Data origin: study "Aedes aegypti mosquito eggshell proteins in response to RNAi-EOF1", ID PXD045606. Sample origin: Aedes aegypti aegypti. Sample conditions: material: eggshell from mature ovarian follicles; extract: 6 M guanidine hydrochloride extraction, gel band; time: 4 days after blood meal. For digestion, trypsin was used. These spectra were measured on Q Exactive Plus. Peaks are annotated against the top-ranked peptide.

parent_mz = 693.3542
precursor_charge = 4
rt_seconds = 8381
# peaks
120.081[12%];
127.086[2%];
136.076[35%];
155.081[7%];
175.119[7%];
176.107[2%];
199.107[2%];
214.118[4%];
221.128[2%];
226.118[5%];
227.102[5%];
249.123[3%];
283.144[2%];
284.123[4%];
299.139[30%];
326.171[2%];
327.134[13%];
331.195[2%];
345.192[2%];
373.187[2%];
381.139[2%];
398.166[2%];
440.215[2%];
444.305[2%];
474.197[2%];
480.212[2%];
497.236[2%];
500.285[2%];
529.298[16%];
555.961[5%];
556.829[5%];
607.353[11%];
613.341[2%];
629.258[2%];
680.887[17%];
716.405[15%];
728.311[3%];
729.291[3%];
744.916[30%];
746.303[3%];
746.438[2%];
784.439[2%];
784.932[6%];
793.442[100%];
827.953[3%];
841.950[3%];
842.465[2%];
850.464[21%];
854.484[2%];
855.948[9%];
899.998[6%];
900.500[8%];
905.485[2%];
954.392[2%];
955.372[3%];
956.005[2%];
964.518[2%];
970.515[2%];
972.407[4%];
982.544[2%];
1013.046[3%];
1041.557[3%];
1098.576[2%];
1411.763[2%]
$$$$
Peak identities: 120.08 F immonium, 127.09 internal GP-CO, 136.08 Y immonium, 155.08 internal GP, 175.12 y1, 199.11 internal PE-CO, 214.12 internal VN, 221.13 internal FT-CO, 226.12 internal PGA, 227.10 internal PE, 249.12 internal FT, 284.12 internal GPE, 299.14 a2, 326.17 internal PEV, 327.13 b2, 373.19 internal PGAF, 398.17 internal NGPE, 440.22 internal PEVN, 444.31 y3, 474.20 b3, 500.29 y8^2, 529.30 y14^3, 556.83 y9^2, 607.35 y10^2, 613.34 y5-NH3, 680.89 y11^2, 716.41 y12^2, 729.29 b6-NH3, 744.92 y13^2, 784.44 y14-H2O^2, 784.93 y14-NH3^2, 793.44 y14^2, 841.95 y15-NH3^2, 850.46 y15^2, 854.48 y7-NH3, 900.00 y16^2, 900.50 y16^2 13C, 954.39 b8-H2O, 955.37 b8-NH3, 956.01 y17-NH3^2, 964.52 y17^2, 972.41 b8, 982.54 y8-NH3, 1013.05 y18^2, 1041.56 y19^2, 1098.58 y20^2
Suggested sequence: YYFTNGPEVNPGAFTLQQLGEIRR
Chance of being right: 99%
Elemental formula: C126H188N34O37; Intensity explained: 90%; Bond coverage: 17 of 23; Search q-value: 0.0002